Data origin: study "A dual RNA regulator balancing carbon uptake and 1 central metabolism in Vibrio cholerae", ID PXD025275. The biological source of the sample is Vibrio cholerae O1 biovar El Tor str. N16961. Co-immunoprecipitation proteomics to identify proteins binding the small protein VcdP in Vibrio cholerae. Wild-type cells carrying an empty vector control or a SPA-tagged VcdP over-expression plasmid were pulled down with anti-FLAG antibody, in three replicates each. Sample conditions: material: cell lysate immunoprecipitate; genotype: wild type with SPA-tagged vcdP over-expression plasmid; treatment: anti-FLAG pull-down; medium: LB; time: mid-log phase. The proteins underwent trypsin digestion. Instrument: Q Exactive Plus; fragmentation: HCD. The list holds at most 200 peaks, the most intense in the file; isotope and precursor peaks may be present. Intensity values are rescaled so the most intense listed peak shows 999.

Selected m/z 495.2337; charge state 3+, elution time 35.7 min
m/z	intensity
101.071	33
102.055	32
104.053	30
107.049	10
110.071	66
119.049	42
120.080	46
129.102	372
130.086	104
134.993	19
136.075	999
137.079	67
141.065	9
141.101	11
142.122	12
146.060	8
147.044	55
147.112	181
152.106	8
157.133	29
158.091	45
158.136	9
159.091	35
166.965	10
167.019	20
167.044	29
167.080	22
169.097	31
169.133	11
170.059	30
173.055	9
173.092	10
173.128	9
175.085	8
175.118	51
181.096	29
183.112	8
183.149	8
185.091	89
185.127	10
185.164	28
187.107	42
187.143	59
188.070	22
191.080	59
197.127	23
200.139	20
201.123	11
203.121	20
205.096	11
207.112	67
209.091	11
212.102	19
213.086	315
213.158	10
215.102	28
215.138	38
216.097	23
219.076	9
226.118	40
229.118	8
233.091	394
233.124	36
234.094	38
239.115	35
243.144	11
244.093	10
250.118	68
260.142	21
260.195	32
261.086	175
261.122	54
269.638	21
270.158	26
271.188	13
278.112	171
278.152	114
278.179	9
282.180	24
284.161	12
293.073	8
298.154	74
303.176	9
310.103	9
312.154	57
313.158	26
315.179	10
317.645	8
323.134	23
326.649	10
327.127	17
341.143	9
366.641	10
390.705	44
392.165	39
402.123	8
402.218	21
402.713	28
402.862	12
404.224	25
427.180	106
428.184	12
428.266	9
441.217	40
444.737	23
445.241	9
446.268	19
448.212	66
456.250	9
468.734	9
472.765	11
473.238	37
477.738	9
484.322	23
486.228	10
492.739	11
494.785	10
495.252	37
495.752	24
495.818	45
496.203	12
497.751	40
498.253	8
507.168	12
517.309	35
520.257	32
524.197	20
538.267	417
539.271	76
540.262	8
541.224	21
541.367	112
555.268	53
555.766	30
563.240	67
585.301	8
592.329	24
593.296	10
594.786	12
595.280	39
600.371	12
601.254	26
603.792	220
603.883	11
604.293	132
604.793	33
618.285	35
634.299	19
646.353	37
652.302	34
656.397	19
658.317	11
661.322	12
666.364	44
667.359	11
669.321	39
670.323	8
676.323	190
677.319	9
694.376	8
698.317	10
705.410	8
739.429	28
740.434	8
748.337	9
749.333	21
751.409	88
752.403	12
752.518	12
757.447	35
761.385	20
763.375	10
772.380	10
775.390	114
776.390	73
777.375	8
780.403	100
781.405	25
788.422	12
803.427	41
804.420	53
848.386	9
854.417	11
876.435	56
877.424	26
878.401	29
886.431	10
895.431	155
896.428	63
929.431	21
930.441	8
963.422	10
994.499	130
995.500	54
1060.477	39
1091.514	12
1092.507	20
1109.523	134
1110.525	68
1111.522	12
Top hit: YNPDVDNKPYMK
Reliability: 0.99
Mods: none
Calculated monoisotopic mass: 1482.6813 Da
Precursor mass error: -1.4 ppm
Intensity explained: 58%
Backbone bonds with an ion: 10 of 11
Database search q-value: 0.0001
Source protein: Succinate dehydrogenase iron-sulfur subunit (VC_2088, Q9KQB2)
Protein's organism: Vibrio cholerae
What each peak is: 147.112 is y1 | 278.152 is y2 | 441.217 is y3 | 538.267 is y4 | 269.638 is y4 2+ | 666.364 is y5 | 780.403 is y6 | 390.705 is y6 2+ | 895.431 is y7 | 994.499 is y8 | 497.751 is y8 2+ | 1109.523 is y9 | 555.268 is y9 2+ | 603.792 is y10 2+ | 402.862 is y10 3+ | 278.112 is b2 | 129.102 is y1-H2O | 130.086 is y1-NH3 | 260.142 is y2-H2O | 261.122 is y2-NH3 | 520.257 is y4-H2O | 763.375 is y6-NH3 | 877.424 is y7-H2O | 878.401 is y7-NH3 | 1091.514 is y9-H2O | 1092.507 is y9-NH3 | 594.786 is y10-H2O 2+ | 595.280 is y10-NH3 2+ | 652.302 is y11-NH3 2+ | 261.086 is b2-NH3 | 250.118 is a2 | 185.091 is int. PD-CO | 187.107 is int. DV-CO | 212.102 is int. NP | 213.086 is int. PD | 215.102 is int. DV | 243.144 is int. NK | 312.154 is int. PDV | 327.127 is int. NPD | 392.165 is int. PYM | 427.180 is int. PDVD | 541.224 is int. PDVDN | 669.321 is int. PDVDNK | 104.053 is imm M | 136.075 is imm Y | 137.079 is imm Y M+1 | 313.158 is int. PDV M+1 | 428.184 is int. PDVD M+1 | 498.253 is y8 2+ M+1 | 539.271 is y4 M+1 | 555.766 is y9 2+ M+1 | 604.293 is y10 2+ M+1 | 604.793 is y10 2+ M+2 | 670.323 is int. PDVDNK M+1 | 781.405 is y6 M+1 | 896.428 is y7 M+1 | 995.500 is y8 M+1 | 1110.525 is y9 M+1 | 1111.522 is y9 M+2